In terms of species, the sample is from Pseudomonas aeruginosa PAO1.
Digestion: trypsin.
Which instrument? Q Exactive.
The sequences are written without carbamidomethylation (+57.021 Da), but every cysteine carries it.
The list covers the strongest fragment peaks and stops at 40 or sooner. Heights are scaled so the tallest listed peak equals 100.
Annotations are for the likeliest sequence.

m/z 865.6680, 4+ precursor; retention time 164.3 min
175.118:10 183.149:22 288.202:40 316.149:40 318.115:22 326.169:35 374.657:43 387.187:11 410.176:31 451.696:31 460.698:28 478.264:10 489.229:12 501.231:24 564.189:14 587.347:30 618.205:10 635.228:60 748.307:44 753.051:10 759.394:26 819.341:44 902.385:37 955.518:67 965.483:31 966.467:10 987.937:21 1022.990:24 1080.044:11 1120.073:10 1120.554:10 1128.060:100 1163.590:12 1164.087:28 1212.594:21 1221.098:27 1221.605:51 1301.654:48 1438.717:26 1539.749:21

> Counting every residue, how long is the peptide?
Length: 32 residues.

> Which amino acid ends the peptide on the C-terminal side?
R, arginine.

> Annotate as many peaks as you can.
y1 +R at 175.118, y2 +I at 288.202, y5 +VAE at 587.347, y7 +GD at 759.394, y9 +PV at 955.518, y9++ at 478.264, y13 at 1301.654, y14 +H at 1438.717, y15 +T at 1539.749, y18++ +YLN at 965.483, y19++ +D at 1022.990, y21++ +PI at 1128.060, y22++ +A at 1163.590, y23++ +D at 1221.098, b4 at 564.189, b5 +A at 635.228, b6 +L at 748.307, b7 +A at 819.341, y23-NH3++ at 1212.594, b5-NH3 at 618.205, b8-H2O at 902.385, internal TVD at 316.149, internal PID at 326.169, internal ATVD at 387.187, internal NTHG at 410.176, internal PIDY at 489.229, y22++ isotope at 1164.087, y23++ isotope at 1221.605

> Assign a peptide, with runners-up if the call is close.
{"CM(+15.99)QQALATVDAPIDYLNTHGTSTPVGDVAEIR": "99%"}